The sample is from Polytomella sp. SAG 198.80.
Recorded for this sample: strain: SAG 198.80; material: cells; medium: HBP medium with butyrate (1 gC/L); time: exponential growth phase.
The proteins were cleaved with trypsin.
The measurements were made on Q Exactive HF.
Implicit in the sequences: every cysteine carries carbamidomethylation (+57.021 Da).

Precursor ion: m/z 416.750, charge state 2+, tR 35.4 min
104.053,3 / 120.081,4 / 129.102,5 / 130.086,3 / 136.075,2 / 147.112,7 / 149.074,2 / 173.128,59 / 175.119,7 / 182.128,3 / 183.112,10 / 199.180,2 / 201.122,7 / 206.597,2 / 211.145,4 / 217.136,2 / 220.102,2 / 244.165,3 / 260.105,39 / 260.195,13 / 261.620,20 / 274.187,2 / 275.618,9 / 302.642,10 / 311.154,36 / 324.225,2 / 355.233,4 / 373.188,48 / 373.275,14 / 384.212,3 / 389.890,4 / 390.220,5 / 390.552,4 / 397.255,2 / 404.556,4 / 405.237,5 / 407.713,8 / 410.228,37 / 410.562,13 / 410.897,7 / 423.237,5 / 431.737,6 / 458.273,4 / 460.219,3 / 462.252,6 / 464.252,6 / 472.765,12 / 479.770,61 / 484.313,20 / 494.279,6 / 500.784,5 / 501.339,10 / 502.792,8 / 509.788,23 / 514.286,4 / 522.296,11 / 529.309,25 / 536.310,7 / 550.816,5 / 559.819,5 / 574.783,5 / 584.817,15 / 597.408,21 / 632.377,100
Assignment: SLMQLLK (99%)
Modified residues: none | Calculated monoisotopic mass: 831.4888 Da
Fragment annotation: y1 at 147.112, y2 at 260.195, y3 at 373.275, y4 at 501.339, y5 at 632.377, b2 at 201.122, b4 at 460.219, y1-18 at 129.102, y1-17 at 130.086, y4-17 at 484.313, b2-18 at 183.112, a2 at 173.128, int. QLL at 355.233, int. LMQ at 373.188, imm. M at 104.053